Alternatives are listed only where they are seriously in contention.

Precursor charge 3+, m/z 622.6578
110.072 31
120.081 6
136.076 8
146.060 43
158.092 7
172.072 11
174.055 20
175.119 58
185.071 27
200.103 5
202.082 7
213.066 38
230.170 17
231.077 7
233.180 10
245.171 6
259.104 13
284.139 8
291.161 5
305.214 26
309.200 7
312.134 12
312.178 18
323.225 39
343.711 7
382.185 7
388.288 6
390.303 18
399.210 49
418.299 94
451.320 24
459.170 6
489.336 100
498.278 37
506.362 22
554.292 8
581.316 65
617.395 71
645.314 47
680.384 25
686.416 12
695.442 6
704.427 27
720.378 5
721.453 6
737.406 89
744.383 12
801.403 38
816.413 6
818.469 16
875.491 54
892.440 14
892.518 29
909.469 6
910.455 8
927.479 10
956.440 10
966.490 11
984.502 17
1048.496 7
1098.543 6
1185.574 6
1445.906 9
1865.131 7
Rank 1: [TMTpro]-LAQSNGW[Trp->Kynurenin]GVM[Oxidation]VSHR
Confidence: high
PTMs: a TMTpro tag on the N-terminus, oxidation to kynurenine on W7 and oxidation on M10 | Molecular formula: C73[13C]7H129N23[15N]2O24S | Calculated monoisotopic mass: 1864.9539 Da | Cleavages seen: 13 of 13 | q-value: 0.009 | Observed mass: 1864.952 Da
Marked peaks:
110.072 → immonium H
158.092 → y1-NH3
172.072 → int(NG)
175.119 → y1
200.103 → int(AQ)
202.082 → int(SN)
259.104 → int(SNG)
305.214 → tag ion
312.178 → y2
382.185 → y3-NH3
390.303 → a1
399.210 → y3
418.299 → b1
489.336 → b2
498.278 → y4
581.316 → y5-CH4SO
617.395 → b3
645.314 → y5
680.384 → y6-CH4SO
686.416 → b4-H2O
704.427 → b4
737.406 → y7-CH4SO
744.383 → y6
801.403 → y7
818.469 → b5
875.491 → b6
927.479 → y8-CH4SO
984.502 → y9-CH4SO
1048.496 → y9
1098.543 → y10-CH4SO
1185.574 → y11-CH4SO

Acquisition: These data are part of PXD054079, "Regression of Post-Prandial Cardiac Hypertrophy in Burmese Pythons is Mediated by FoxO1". The sample comes from Python bivittatus. The sample: material: heart ventricle tissue; mixed: pooled feeding timepoints (TMT multiplex). Protease used: trypsin. The spectra were recorded on Q Exactive HF-X. Fragment peaks have been charge-reduced to 1+ wherever their charge could be determined.